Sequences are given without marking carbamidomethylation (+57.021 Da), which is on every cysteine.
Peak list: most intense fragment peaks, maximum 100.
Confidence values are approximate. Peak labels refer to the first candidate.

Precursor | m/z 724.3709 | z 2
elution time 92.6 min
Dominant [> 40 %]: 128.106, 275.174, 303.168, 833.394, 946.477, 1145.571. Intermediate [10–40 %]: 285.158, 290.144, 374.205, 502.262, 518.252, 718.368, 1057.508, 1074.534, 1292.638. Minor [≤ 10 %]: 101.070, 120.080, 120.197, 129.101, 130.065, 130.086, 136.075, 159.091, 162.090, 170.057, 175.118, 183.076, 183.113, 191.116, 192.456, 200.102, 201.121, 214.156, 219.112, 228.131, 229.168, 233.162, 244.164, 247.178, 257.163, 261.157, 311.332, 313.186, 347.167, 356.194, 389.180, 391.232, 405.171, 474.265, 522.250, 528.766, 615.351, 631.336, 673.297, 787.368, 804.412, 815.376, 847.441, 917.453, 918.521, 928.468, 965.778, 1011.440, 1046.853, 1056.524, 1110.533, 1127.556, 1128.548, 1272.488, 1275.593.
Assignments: 175.118 is y1 +R, 290.144 is y2 +D, 405.171 is y3 +D, 518.252 is y4 +I, 631.336 is y5 +I, 718.368 is y6 +S, 833.394 is y7 +D, 946.477 is y8 +L, 1074.534 is y9 +Q, 1145.571 is y10 +A, 1292.638 is y11 +F, 303.168 is b2 +(ac)-IF, 374.205 is b3 +A, 502.262 is b4 +Q, 615.351 is b5 +L, 815.376 is y7-H2O, 928.468 is y8-H2O, 1056.524 is y9-H2O, 1057.508 is y9-NH3, 528.766 is y9-H2O²⁺, 1127.556 is y10-H2O, 1128.548 is y10-NH3, 285.158 is b2-H2O, 356.194 is b3-H2O, 128.106 is a1, 275.174 is a2, 474.265 is a4, 183.113 is int. SI-H2O, 191.116 is int. FA-CO, 200.102 is int. AQ, 201.121 is int. SI, 219.112 is int. FA, 313.186 is int. AQL, 347.167 is int. FAQ, 101.070 is immonium Q, 120.080 is immonium F
Peptide call: (ac)-IFAQLDSIIDDR (prob. 90%)
Modifications: acetylation on the N-terminus
Mass error: -5.7 ppm
Bond coverage: 11 of 11
Protein: Lambda-crystallin homolog (CRYL1, Q9Y2S2)
Taxon: Homo sapiens
Measured neutral mass: 1446.727 Da
Residues the ladder does not order: none

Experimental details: The material is from Homo sapiens. The peptides result from digestion with trypsin. Fragmentation was done with HCD.